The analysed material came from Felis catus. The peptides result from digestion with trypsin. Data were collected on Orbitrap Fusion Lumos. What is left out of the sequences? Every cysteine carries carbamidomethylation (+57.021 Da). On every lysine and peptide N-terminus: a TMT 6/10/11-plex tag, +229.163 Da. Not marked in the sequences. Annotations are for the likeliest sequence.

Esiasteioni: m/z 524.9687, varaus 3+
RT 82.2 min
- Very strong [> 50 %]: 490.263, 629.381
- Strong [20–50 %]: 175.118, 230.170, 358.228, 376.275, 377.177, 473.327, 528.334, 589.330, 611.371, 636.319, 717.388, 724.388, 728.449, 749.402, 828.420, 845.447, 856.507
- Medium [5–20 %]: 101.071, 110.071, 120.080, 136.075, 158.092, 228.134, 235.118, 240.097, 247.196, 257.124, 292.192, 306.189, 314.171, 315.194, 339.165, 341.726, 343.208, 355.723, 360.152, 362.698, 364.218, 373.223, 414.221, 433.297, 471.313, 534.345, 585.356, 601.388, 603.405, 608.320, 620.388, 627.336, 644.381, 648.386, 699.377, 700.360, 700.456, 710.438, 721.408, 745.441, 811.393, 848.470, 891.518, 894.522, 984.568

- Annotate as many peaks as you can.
  175.118 [y1 +R], 377.177 [y3 +SD], 490.263 [y4 +I], 589.330 [y5 +V], 717.388 [y6 +Q], 845.447 [y7 +Q], 358.228 [b1 +Q], 471.313 [b2 +L], 528.334 [b3 +G], 629.381 [b4 +T], 728.449 [b5 +V], 856.507 [b6 +Q], 984.568 [b7 +Q], 158.092 [y1-NH3], 360.152 [y3-NH3], 699.377 [y6-H2O], 700.360 [y6-NH3], 828.420 [y7-NH3], 414.221 [y7-H2O 2+], 611.371 [b4-H2O], 710.438 [b5-H2O], 601.388 [a4], 700.456 [a5], 228.134 [internal VQ], 257.124 [internal QQ], 101.071 [imm(Q)], 230.170 [tag ion]

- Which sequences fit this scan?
  QLGTVQQVISDR (99%)